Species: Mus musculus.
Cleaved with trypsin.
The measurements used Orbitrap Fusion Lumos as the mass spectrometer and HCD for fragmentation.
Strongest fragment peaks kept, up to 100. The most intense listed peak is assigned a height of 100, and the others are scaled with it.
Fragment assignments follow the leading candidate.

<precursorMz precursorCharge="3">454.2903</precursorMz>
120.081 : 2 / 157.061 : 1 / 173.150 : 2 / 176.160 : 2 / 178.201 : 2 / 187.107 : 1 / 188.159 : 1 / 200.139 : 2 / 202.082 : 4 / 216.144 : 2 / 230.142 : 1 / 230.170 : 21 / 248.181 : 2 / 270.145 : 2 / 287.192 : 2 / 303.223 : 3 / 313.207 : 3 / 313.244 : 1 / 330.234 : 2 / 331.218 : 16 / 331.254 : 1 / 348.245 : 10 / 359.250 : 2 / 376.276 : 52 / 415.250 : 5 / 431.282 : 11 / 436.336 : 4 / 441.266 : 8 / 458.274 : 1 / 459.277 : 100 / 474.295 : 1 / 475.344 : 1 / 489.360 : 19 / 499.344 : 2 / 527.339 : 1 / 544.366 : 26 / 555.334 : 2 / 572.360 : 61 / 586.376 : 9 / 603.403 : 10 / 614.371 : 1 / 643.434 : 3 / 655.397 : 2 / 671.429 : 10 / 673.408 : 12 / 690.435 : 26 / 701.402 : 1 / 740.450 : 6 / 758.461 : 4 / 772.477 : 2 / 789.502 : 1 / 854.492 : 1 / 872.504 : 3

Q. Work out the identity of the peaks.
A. 459.277 is b2, 572.360 is b3, 376.276 is y1, 544.366 is a3, 690.435 is y4, 230.170 is whole tag, 489.360 is y2, 331.218 is b1, 673.408 is y4-NH3, 431.282 is a2, 671.429 is b4, 603.403 is y3, 586.376 is y3-NH3, 441.266 is b2-H2O, 740.450 is b5-H2O, 202.082 is int. SN, 758.461 is b5, 872.504 is b6, 303.223 is a1, 643.434 is a4, 555.334 is b3-NH3, 359.250 is y1-NH3, 772.477 is y5-NH3, 854.492 is b6-H2O, 187.107 is int. VS, 789.502 is y5

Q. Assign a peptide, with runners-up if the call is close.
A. (tmt)-TQLVSNLK(tmt) [very strong]

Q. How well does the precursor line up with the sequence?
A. m/z calculated: 454.2903. Resulting error: -0.1 ppm.

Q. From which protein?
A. Aspartate aminotransferase, mitochondrial (Got2, P05202), residues 356 to 363.